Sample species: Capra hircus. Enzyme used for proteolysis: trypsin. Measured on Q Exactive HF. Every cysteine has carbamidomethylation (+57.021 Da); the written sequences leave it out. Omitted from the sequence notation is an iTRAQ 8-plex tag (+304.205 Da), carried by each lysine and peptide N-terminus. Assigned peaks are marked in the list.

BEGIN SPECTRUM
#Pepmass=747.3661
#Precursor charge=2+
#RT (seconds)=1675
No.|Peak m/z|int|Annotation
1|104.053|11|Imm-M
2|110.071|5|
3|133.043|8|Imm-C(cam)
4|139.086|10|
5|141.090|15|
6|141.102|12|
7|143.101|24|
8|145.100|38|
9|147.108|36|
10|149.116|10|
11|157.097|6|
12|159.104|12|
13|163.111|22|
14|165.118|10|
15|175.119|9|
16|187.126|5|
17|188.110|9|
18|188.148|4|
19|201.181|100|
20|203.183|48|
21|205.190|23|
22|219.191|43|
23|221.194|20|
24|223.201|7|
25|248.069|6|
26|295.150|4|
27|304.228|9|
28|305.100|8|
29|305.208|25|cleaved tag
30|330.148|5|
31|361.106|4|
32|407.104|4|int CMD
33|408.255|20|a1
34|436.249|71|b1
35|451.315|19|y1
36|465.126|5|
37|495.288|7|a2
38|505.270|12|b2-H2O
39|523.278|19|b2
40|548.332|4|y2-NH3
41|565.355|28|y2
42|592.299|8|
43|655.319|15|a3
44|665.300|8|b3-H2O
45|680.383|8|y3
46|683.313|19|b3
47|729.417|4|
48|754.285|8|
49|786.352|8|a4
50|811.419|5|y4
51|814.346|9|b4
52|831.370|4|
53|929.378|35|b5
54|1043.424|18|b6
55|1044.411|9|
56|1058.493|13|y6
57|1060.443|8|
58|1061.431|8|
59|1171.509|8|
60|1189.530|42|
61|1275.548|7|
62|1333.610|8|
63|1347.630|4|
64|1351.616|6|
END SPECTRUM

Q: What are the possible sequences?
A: MSCMDNK
ID confidence: near certain

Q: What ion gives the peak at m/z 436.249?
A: Identity of m/z 436.249: b1 - the first residue (M), charge 1+.

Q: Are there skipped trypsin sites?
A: The peptide contains none.